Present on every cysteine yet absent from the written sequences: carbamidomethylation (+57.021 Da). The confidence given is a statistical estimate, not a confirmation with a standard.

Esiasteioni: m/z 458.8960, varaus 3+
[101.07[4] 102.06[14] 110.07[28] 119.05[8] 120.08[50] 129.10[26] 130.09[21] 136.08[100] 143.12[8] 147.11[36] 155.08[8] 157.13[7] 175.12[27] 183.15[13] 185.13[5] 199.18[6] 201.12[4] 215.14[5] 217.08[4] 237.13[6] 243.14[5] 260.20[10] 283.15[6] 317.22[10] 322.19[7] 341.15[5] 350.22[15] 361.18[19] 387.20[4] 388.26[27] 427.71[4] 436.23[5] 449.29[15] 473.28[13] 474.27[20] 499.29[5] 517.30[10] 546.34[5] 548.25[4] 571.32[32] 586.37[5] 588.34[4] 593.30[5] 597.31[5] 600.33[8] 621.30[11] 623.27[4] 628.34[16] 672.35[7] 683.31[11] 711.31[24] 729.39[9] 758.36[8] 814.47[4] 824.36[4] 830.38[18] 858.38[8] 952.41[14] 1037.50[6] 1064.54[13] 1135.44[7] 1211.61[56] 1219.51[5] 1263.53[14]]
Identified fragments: imm(Y) at 136.08; y10 at 1211.61; imm(F) at 120.08; y1 at 147.11; y4 at 388.26; y1-18 at 129.10; b5 at 711.31; y1-17 at 130.09; a6 at 830.38; imm(E) at 102.06; y9 at 1064.54; a5 at 683.31; y2 at 260.20; y5 at 517.30; y3 at 317.22; b6 at 858.38; a2 at 283.15; y5-18 at 499.29; int. FRDE at 548.25
Proposed peptide: YFRDEFEAGIK - almost certain, 99%
Calculated monoisotopic mass: 1373.6616 Da; Precursor mass error: +3.3 ppm; Share of listed intensity explained: 52%; Bonds covered: 8 of 10; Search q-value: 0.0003

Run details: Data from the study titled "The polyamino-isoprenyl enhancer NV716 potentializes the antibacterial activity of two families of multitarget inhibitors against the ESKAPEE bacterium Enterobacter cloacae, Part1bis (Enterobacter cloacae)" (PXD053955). The specimen is from Enterobacter cloacae. The sample: strain: ATCC 23355; material: cell lysate; extract: streptavidin enrichment of click-labelled proteins. Peptides were produced with trypsin as the protease. For these measurements the instrument was Q Exactive Plus. These are deconvoluted peaks, so an ion of higher charge, the precursor included, can appear at its 1+ m/z.